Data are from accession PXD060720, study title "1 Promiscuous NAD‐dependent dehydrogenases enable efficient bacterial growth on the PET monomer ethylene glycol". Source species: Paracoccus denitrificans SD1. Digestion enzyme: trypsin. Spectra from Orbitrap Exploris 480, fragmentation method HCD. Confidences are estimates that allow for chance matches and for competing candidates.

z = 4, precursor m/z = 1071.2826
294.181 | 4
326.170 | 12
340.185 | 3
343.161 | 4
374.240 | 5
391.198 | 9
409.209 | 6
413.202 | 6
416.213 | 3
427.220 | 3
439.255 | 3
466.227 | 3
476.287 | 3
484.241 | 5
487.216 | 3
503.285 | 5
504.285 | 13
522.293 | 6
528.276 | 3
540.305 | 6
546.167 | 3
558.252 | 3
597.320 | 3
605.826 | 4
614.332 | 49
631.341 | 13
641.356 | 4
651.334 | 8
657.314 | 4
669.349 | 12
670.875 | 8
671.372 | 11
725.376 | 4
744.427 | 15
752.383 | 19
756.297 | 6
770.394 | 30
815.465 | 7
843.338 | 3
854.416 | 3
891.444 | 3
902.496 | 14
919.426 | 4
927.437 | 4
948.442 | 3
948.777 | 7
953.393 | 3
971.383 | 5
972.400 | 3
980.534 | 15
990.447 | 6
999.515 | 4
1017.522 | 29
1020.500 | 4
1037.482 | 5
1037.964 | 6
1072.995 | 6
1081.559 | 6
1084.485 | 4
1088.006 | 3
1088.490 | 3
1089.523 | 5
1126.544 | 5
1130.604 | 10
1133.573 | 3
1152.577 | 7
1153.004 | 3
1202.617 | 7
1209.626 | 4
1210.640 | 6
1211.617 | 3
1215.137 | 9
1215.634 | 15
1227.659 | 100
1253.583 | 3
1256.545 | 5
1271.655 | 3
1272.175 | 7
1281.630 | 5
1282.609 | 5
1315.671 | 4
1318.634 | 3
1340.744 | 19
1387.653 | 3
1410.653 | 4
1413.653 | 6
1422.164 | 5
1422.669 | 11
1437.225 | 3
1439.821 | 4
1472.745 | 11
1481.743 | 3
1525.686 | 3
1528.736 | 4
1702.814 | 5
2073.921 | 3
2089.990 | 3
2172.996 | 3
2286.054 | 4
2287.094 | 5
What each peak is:
y3	374.24
y4	503.29
y5	631.34
y6	744.43
y7	815.47
y8	902.50
y9	1017.52
y10	1130.60
y11	1227.66
y11^2+	614.33
y12	1340.74
y12^2+	670.88
y13	1439.82
y22^2+	1215.14
y23^2+	1271.66
b3	340.19
b4	427.22
b5	540.31
b6	669.35
b7	770.39
b9	980.53
b11	1152.58
b12	1281.63
b13	1410.65
b14	1525.69
b20	2173.00
b21	2286.05
b26^2+	1422.16
y9-18	999.52
y11-17	1210.64
y11-17^2+	605.83
b4-18	409.21
b5-18	522.29
b6-18	651.33
b7-18	752.38
b26-17^2+	1413.65
a6	641.36
PLD internal	326.17
PLDS internal	413.20
LPLD internal	439.26
PLDSA internal	484.24
EDKN internal	487.22
y12^2+ iso1	671.37
y22^2+ iso1	1215.63
b26^2+ iso1	1422.67
Plausible peptides:
* EPISLETPIGDEEDSQLGDFIEDKNAVLPLDSAIQENLK: 0.98
Calculated mass: 4281.1064 Da; Precursor error: -1.2 ppm; Matched intensity: 68%; Bond coverage: 25 of 38; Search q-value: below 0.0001; Source protein: RNA polymerase sigma factor RpoD (rpoD, A1B9E4); Taxon: Paracoccus denitrificans; Observed mass: 4281.101 Da